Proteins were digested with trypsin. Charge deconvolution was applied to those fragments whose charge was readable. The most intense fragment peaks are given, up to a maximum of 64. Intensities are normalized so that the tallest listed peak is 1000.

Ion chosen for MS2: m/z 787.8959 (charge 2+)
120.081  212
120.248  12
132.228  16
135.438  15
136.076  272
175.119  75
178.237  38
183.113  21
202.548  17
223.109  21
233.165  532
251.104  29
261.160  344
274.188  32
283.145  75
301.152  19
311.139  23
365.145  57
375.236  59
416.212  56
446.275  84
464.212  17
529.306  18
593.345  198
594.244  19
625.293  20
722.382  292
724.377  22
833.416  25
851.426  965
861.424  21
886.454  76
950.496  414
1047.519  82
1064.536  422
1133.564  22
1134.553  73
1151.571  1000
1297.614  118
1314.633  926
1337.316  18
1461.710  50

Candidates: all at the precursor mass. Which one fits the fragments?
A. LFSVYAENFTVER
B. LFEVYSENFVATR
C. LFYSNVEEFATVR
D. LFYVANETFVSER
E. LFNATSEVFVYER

Choice C, LFYSNVEEFATVR.

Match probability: 0.99
Ions assigned:
y(10): 1151.571
y(7): 851.426
y(11): 1314.633
a(2): 233.165
y(9): 1064.536
y(8): 950.496
b(2): 261.160
y(6): 722.382
immonium Y: 136.076
immonium F: 120.081
y(5): 593.345
y(11)-NH3: 1297.614
y(4): 446.275
y(9)-NH3: 1047.519
y(1): 175.119
int. FY-CO: 283.145
y(10)-NH3: 1134.553
y(3): 375.236
int. YSN: 365.145
y(12): 1461.710
y(2): 274.188
int. YS: 251.104
y(7)-H2O: 833.416
int. FY: 311.139
y(10)-H2O: 1133.564
int. YS-CO: 223.109
b(5): 625.293
int. SNV: 301.152
int. YSNV: 464.212